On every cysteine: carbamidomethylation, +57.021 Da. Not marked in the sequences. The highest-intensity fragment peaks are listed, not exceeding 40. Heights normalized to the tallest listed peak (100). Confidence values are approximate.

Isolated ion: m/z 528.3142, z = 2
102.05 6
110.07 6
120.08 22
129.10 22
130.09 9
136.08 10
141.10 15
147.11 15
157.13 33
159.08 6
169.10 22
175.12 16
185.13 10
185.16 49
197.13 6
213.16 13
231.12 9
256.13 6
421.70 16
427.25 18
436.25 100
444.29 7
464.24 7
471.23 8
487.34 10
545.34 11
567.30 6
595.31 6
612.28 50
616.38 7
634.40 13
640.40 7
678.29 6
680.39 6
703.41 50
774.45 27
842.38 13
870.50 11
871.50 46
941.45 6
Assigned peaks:
y1 +R 175.12
y4 +GLV 444.29
y5 +T 545.34
y6 +A 616.38
y7 +S 703.41
y8 +A 774.45
y9 +P 871.50
y9²⁺ 436.25
b2 +AI 185.13
y9-H2O²⁺ 427.25
a2 157.13
internal PA-CO 141.10
internal AS 159.08
internal PA 169.10
internal LV-CO 185.16
internal LV 213.16
internal PAS 256.13
Best match: AIPASATGLVR (prob. 0.99)
Molecular formula: C46H82N14O14; Calculated monoisotopic mass: 1054.6135 Da; Mass error: +0.3 ppm; Share of listed intensity explained: 62%; Bonds covered: 7 of 10; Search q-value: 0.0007; Precursor neutral mass: 1054.614 Da; Order not fixed by the main ion series: A1-I2, G8-V10

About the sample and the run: Species: Vibrio cholerae O1 biovar El Tor str. N16961. The sample: strain: N16961; material: membrane fraction; fraction: gel band 10. Digestion enzyme: trypsin. Mass spectrometer: Orbitrap Fusion Lumos.